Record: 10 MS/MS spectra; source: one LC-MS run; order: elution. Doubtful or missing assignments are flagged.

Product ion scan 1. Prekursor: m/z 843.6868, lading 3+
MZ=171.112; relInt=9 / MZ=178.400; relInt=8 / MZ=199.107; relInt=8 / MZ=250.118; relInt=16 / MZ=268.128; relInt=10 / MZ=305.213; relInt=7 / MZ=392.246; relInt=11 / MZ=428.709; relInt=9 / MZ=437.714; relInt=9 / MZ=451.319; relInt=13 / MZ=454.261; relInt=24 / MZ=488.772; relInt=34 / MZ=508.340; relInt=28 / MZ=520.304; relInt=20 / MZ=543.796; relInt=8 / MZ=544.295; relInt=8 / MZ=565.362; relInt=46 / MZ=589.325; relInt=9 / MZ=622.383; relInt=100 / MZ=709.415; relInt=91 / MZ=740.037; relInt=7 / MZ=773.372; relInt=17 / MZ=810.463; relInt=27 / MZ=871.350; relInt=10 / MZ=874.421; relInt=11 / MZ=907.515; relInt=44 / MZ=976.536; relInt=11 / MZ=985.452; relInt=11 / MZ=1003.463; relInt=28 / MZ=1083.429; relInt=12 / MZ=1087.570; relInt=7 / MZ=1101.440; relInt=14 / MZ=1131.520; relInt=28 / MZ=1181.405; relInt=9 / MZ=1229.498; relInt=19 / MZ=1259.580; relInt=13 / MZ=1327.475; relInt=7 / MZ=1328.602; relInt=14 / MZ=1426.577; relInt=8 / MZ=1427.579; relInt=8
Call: (tmtpro)-SQS(ph)S(ph)DTEQQS(ph)PTSGGGK(tmtpro) - good, 90%; (tmtpro)-SQS(ph)SDT(ph)EQQS(ph)PTSGGGK(tmtpro) - speculative, 5%
Same sequence; the site is what is uncertain.
PTMs: a TMTpro tag on the N-terminus, phosphorylation on S3, phosphorylation on S4, phosphorylation on S10 and a TMTpro tag on K17 | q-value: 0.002 | Observed mass: 2528.039 Da | Stretches of unproven order: S3-Q8, Q9-S10
Peaks accounted for (best match):
ion	m/z
y1	451.319
y2	508.340
y3	565.362
y4	622.383
y5	709.415
y6	810.463
y7	907.515
y7++	454.261
b1	392.246
b2	520.304
b8	1327.475
y8-H3PO4	976.536
y8-H3PO4++	488.772
b3-H3PO4	589.325
b5-H3PO4	871.350
b7-H3PO4	1101.440
b7-H2O	1181.405
b8-H3PO4	1229.498
int(PT-CO)	171.112
int(PT)	199.107
cleaved tag	305.213

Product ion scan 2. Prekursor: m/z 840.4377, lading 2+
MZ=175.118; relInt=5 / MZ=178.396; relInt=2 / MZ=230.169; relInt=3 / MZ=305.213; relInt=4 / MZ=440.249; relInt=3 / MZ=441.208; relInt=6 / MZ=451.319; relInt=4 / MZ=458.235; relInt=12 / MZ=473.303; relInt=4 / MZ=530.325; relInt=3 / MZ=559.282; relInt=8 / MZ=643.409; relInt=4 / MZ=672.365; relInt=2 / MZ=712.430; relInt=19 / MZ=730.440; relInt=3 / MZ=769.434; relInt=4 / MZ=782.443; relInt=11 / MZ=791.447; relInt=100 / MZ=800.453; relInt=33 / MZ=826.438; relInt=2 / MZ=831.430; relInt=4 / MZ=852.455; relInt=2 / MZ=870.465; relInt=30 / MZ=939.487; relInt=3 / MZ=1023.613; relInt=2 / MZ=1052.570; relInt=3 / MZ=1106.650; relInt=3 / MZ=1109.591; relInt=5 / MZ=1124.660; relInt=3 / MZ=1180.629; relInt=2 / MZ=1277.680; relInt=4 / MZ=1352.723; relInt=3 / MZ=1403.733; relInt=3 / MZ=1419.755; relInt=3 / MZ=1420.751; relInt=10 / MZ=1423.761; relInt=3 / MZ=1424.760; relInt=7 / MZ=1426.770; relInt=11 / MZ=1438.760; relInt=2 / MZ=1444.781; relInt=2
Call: (tmtpro)-PAGLS(ph)PTLTPGER - firm, 98%
PTMs: a TMTpro tag on the N-terminus and phosphorylation on S5 | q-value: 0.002 | Observed mass: 1678.861 Da | Stretches of unproven order: P1-A2, P6-T7, P10-E12
Peaks accounted for:
ion	m/z
y1	175.118
y4	458.235
y5	559.282
y6	672.365
y8	870.465
b2	473.303
b3	530.325
b4	643.409
y4-NH3	441.208
y8-H2O	852.455
y9-H3PO4	939.487
y10-H3PO4	1052.570
y11-H3PO4	1109.591
y12-H3PO4	1180.629
b5-H3PO4	712.430
b8-H3PO4	1023.613
b9-H3PO4	1124.660
prec-H3PO4++	791.447
prec-H2O++	831.430
cleaved tag	305.213

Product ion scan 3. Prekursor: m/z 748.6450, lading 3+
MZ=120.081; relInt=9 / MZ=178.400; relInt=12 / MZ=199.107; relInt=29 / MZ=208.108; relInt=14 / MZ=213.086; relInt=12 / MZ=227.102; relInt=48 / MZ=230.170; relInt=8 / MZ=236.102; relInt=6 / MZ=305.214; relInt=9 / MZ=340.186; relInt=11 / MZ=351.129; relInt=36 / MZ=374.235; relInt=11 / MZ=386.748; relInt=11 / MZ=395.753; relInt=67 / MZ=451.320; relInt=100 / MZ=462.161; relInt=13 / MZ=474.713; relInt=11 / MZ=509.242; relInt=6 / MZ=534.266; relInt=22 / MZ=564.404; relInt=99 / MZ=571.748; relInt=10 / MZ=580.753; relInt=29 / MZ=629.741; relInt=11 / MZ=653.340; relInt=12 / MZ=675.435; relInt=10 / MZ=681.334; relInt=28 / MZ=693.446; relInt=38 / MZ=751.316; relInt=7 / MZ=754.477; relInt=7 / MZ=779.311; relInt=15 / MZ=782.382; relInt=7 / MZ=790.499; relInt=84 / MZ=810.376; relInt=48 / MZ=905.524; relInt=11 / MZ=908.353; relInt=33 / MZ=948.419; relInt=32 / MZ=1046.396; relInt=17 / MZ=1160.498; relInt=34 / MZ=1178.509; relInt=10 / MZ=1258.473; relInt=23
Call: (tmtpro)-S(ph)C(cam)FES(ph)S(ph)PDPELK(tmtpro) - firm, 99%
PTMs: a TMTpro tag on the N-terminus, phosphorylation on S1, carbamidomethylation on C2, phosphorylation on S5, phosphorylation on S6 and a TMTpro tag on K12 | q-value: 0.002 | Observed mass: 2242.913 Da | Stretches of unproven order: S1-F3, S5-P7
Peaks accounted for:
ion	m/z
y1	451.320
y2	564.404
y3	693.446
y4	790.499
y4++	395.753
y5	905.524
b3	779.311
b4	908.353
y3-H2O	675.435
y4-H2O++	386.748
b2-H3PO4	534.266
b3-H3PO4	681.334
b4-H3PO4	810.376
a3	751.316
int(PE-CO)	199.107
int(PD)	213.086
int(PE)	227.102
int(PEL)	340.186
imm F	120.081
cleaved tag	305.214

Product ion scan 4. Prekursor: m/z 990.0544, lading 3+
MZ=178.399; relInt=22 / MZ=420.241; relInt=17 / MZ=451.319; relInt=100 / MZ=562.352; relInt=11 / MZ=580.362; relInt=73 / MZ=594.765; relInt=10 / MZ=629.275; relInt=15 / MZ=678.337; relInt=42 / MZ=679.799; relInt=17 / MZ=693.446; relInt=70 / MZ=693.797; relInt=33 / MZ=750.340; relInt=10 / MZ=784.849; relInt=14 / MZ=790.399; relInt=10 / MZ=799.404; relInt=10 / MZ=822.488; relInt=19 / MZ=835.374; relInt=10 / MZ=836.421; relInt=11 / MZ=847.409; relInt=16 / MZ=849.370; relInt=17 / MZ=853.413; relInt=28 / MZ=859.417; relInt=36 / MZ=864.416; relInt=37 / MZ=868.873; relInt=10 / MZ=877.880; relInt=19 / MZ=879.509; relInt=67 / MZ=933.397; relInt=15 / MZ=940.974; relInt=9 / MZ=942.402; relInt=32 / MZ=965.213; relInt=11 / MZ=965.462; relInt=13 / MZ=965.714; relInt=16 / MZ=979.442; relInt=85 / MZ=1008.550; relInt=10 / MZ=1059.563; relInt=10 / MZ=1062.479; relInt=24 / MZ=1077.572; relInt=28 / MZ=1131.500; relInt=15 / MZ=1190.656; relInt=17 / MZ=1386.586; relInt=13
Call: (tmtpro)-DSGNWDT(ph)S(ph)GS(ph)ELS(ph)EGELEK(tmtpro) - good, 95%
PTMs: a TMTpro tag on the N-terminus, phosphorylation on T7, phosphorylation on S8, phosphorylation on S10, phosphorylation on S13 and a TMTpro tag on K19 | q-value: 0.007 | Observed mass: 2967.141 Da | Stretches of unproven order: S2-N4, T7-S13
Peaks accounted for:
ion	m/z
y1	451.319
y2	580.362
y3	693.446
y4	822.488
y5	879.509
y6	1008.550
b1	420.241
b4	678.337
b5	864.416
b6	979.442
y2-H2O	562.352
y7-H3PO4	1077.572
y8-H3PO4	1190.656
b7-H3PO4	1062.479
a5	836.421

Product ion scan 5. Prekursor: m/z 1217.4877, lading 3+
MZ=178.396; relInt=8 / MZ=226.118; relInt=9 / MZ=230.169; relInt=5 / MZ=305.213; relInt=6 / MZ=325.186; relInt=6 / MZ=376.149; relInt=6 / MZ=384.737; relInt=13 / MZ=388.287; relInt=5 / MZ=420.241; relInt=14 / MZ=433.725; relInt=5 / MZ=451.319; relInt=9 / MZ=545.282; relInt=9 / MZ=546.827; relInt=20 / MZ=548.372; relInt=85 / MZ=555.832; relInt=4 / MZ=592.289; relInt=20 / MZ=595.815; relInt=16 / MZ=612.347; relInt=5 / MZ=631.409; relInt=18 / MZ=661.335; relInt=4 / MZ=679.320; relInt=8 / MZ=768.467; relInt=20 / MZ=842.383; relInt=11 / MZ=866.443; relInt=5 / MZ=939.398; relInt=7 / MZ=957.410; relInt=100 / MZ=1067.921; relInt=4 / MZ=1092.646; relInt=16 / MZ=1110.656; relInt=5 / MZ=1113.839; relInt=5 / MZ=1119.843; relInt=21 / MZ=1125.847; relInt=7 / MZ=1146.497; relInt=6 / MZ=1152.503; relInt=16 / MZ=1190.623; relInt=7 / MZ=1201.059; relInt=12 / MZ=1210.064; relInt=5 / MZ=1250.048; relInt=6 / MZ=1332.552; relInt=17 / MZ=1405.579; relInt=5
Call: (tmtpro)-DGDSYDPYDFS(ph)DT(ph)EEEMPQVHT(ph)PK(tmtpro) - good, 90%
PTMs: a TMTpro tag on the N-terminus, phosphorylation on S11, phosphorylation on T13, phosphorylation on T22 and a TMTpro tag on K24 | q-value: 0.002 | Observed mass: 3649.441 Da | Stretches of unproven order: G2-D3, P7-D9, F10-E16, P18-V20, H21-T22
Peaks accounted for:
ion	m/z
y1	451.319
y2	548.372
y4	866.443
y4++	433.725
y7	1190.623
y7++	595.815
y8++	661.335
b1	420.241
b3	592.289
b4	679.320
b5	842.383
b6	957.410
b9	1332.552
y3-H3PO4	631.409
y4-H3PO4	768.467
y4-H3PO4++	384.737
y7-H3PO4	1092.646
y7-H3PO4++	546.827
y8-H3PO4++	612.347
b6-H2O	939.398
int(PQ)	226.118
int(PQV)	325.186
int(YDP)	376.149
cleaved tag	305.213

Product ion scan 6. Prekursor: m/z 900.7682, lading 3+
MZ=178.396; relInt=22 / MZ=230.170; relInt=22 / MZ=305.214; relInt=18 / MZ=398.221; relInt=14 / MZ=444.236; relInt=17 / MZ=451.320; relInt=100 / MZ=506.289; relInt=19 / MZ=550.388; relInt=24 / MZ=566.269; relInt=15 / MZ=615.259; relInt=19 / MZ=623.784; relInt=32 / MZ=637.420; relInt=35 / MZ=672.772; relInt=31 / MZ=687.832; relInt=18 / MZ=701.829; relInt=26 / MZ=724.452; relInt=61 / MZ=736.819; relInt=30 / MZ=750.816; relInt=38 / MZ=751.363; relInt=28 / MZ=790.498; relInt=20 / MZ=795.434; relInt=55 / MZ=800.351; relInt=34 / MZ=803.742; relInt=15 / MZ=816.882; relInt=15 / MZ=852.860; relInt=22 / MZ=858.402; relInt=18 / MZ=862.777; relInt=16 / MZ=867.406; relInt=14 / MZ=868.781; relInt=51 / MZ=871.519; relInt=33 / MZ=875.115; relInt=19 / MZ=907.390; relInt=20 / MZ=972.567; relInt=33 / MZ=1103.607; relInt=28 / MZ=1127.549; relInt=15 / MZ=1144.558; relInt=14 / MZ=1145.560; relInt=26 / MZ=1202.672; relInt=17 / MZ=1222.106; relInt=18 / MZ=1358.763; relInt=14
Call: (tmtpro)-SNPGYSSFPS(ph)PTGLEPSC(cam)K(tmtpro) - tentative, 45%; (tmtpro)-SNPGYSSFPSPT(ph)GLEPSC(cam)K(tmtpro) - speculative, 5%
Same sequence; the site is what is uncertain.
Observed mass: 2699.283 Da
Peaks accounted for (best match):
ion	m/z
y1	451.320
y4	795.434
y4++	398.221
b2	506.289
b8	1144.558
cleaved tag	305.214

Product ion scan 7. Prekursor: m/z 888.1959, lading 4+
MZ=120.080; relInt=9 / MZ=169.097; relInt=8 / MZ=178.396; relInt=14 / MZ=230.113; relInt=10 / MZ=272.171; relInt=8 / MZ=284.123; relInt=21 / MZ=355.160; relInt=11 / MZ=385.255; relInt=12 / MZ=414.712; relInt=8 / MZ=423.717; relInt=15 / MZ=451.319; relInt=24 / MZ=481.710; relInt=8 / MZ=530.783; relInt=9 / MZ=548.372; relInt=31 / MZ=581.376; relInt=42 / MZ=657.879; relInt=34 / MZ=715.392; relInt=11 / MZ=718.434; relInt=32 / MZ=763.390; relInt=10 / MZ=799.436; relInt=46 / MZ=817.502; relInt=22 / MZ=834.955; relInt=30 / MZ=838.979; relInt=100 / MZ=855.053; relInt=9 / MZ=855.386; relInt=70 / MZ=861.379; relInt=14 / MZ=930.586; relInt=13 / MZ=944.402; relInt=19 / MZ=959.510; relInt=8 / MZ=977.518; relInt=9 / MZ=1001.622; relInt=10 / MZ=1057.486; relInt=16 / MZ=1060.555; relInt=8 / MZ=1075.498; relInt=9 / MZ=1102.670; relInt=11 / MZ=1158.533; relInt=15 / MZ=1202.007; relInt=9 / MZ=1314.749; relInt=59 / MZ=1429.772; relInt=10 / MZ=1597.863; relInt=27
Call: (tmtpro)-S(ph)SSSQTLTQFDSNIAPADPDTAIVHPVPIR at M+1 - speculative, 30%; (tmtpro)-SS(ph)SSQTLTQFDSNIAPADPDTAIVHPVPIR at M+1 - speculative, 25%; (tmtpro)-SSS(ph)SQTLTQFDSNIAPADPDTAIVHPVPIR at M+1 - speculative, 20%; (tmtpro)-SSSS(ph)QTLTQFDSNIAPADPDTAIVHPVPIR at M+1 - speculative, 10%
Same sequence; the site is what is uncertain.
Observed mass: 3548.754 Da (M+1 peak)
Peaks accounted for (best match):
ion	m/z
y3	385.255
y5	581.376
y6	718.434
y7	817.502
y8	930.586
y9	1001.622
y10	1102.670
y12	1314.749
y12++	657.879
y13	1429.772
y13++	715.392
y15	1597.863
y15++	799.436
y16++	834.955
b7	1075.498
b5-H3PO4	763.390
b6-H2O	944.402
b7-H3PO4	977.518
b7-H2O	1057.486
b8-H2O	1158.533
int(AP)	169.097
int(QT)	230.113
int(PAD)	284.123
int(APAD)	355.160
imm F	120.080

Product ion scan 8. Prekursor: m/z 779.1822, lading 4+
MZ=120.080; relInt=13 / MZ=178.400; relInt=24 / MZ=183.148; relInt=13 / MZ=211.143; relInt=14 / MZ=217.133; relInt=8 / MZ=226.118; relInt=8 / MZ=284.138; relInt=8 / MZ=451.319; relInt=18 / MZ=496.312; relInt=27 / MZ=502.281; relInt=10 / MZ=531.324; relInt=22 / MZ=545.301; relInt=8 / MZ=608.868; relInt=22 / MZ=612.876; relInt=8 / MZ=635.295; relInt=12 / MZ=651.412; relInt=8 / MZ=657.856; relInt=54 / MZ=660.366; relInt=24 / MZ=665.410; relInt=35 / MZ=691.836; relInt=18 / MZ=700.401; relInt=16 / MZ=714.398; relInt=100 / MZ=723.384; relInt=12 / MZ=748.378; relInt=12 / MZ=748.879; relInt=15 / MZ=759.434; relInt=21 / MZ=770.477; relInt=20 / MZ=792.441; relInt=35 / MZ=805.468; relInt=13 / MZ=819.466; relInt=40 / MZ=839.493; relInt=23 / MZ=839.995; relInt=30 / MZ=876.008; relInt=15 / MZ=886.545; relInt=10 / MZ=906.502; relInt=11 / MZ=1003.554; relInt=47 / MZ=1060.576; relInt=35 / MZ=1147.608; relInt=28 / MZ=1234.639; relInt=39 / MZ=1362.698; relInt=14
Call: (tmtpro)-K(tmtpro)NS(ph)APQLPLLQSSGPFVEGSIVR at M+1 - firm, 99%
PTMs: a TMTpro tag on the N-terminus, a TMTpro tag on K1 and phosphorylation on S3 | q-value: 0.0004 | Observed mass: 3112.700 Da (M+1 peak) | Stretches of unproven order: K1-A4, P5-Q6, P8-L9, G19-R23
Peaks accounted for:
ion	m/z
y5	531.324
y6	660.366
y7	759.434
y8	906.502
y9	1003.554
y9++	502.281
y10	1060.576
y11	1147.608
y12	1234.639
y13	1362.698
b4++	545.301
b6++	657.856
b7++	714.398
b9++	819.466
b10++	876.008
b4-H3PO4++	496.312
b6-H3PO4++	608.868
b7-H3PO4++	665.410
b9-H3PO4++	770.477
int(LP-CO)	183.148
int(LP)	211.143
int(PQ)	226.118
imm F	120.080

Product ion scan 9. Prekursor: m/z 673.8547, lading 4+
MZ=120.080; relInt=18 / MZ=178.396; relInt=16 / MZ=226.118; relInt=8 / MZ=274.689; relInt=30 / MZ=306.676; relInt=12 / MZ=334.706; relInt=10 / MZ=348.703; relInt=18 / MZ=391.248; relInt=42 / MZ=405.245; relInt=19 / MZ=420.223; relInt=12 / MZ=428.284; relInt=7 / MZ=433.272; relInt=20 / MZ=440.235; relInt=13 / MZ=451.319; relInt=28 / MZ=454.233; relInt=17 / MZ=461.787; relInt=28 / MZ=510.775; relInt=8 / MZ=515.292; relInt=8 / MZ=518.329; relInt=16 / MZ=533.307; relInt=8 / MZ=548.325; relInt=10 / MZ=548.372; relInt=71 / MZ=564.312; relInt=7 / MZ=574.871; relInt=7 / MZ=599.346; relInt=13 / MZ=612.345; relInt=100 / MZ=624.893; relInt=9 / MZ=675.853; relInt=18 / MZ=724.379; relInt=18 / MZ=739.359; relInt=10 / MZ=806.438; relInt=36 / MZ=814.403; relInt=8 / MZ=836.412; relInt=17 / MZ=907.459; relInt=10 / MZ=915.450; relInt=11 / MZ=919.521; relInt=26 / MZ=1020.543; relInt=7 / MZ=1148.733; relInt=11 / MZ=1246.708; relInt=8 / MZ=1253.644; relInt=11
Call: (tmtpro)-VC(cam)LEIPQEVS(ph)QSELFPK(tmtpro) at M+1 - tentative, 40%; (tmtpro)-VC(cam)LEIPQEVSQS(ph)ELFPK(tmtpro) at M+1 - tentative, 40%
Same sequence; the site is what is uncertain.
Observed mass: 2691.390 Da (M+1 peak)
Peaks accounted for (best match):
ion	m/z
y1	451.319
y2	548.372
y2++	274.689
b2	564.312
b4	806.438
b5	919.521
imm F	120.080

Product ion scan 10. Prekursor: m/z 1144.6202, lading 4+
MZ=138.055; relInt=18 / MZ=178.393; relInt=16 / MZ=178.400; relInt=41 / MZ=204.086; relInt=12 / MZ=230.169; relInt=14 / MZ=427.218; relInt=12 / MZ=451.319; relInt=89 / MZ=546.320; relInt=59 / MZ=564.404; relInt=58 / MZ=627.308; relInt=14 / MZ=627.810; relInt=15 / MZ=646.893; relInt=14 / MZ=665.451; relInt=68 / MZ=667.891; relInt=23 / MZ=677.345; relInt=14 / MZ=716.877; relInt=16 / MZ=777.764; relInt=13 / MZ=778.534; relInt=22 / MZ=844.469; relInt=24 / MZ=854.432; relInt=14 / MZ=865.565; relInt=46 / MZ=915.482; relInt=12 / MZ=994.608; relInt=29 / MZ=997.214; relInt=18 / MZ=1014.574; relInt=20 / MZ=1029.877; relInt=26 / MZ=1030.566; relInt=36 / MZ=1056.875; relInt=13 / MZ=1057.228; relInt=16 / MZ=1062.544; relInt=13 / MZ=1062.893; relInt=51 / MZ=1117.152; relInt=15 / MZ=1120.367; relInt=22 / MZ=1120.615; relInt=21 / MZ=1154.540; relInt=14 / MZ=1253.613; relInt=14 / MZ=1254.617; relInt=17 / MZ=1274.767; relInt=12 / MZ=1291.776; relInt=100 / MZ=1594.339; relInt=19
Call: (tmtpro)-TAS(ph)PLPLRPDAPVEK(tmtpro)S(ph)PEETATQVPSLESLTLK(tmtpro) at M+1 - fair, 70%; (tmtpro)-TAS(ph)PLPLRPDAPVEK(tmtpro)SPEET(ph)ATQVPSLESLTLK(tmtpro) at M+1 - speculative, 5%; (tmtpro)-TAS(ph)PLPLRPDAPVEK(tmtpro)SPEETAT(ph)QVPSLESLTLK(tmtpro) at M+1 - speculative, 5%
Same sequence; the site is what is uncertain.
Observed mass: 4574.452 Da (M+1 peak)
Peaks accounted for (best match):
ion	m/z
y1	451.319
y2	564.404
y3	665.451
y4	778.534
y5	865.565
y6	994.608
y9	1291.776
b5	854.432
b10++	716.877
b3-H3PO4	546.320
b10-H3PO4++	667.891
int(PSLE)	427.218

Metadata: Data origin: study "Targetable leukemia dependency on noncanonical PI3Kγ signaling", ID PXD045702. Taxon: Homo sapiens. Conditions of this sample: extract: phosphopeptide enrichment (Fe-NTA). Peptides were generated by digestion with trypsin. Instrument used: Orbitrap Fusion Lumos. Fragmentation used: HCD.